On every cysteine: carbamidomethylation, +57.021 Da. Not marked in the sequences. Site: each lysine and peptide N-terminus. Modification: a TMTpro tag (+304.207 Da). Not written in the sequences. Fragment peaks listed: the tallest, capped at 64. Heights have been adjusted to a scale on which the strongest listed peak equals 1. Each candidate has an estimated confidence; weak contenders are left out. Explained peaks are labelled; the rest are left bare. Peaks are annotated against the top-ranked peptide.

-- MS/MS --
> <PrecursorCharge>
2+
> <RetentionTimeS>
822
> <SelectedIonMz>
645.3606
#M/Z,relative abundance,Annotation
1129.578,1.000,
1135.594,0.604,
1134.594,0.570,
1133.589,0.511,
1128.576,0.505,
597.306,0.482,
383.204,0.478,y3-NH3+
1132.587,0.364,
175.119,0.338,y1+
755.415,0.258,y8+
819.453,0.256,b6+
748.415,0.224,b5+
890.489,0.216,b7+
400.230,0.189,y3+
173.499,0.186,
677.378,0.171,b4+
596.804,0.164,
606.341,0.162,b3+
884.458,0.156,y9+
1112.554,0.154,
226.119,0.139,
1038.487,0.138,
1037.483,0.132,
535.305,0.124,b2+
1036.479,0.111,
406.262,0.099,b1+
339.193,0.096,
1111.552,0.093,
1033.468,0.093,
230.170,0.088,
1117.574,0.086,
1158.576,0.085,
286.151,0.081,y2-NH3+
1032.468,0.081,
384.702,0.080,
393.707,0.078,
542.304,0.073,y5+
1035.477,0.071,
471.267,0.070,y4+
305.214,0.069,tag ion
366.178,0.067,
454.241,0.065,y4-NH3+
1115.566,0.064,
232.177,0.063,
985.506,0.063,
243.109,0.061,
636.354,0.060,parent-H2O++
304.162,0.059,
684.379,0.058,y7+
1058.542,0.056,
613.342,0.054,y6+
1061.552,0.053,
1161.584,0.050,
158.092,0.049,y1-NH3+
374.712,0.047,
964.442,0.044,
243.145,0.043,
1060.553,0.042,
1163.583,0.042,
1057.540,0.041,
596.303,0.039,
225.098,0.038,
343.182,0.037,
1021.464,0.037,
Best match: TEAAAAAPQR, probability 99%
Molecular formula: C48[13C]7H93N15[15N]2O18
Theoretical neutral mass: 1288.7060 Da
Precursor mass error: +0.5 ppm
Intensity explained: 32%
Backbone bonds with an ion: 8 of 9
Protein: BAG family molecular chaperone regulator 3 (Bag3, A6IA08)
Location: 126-135
Protein's organism: Rattus norvegicus
Neutral mass: 1288.707 Da
Order not shown by the fragments: P8-Q9

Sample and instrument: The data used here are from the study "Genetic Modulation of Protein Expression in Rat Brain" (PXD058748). Sample: Rattus norvegicus. Experimental condition: material: whole brain. The protein sample was treated with trypsin for digestion. Instrument: Orbitrap Fusion (fragmentation by HCD).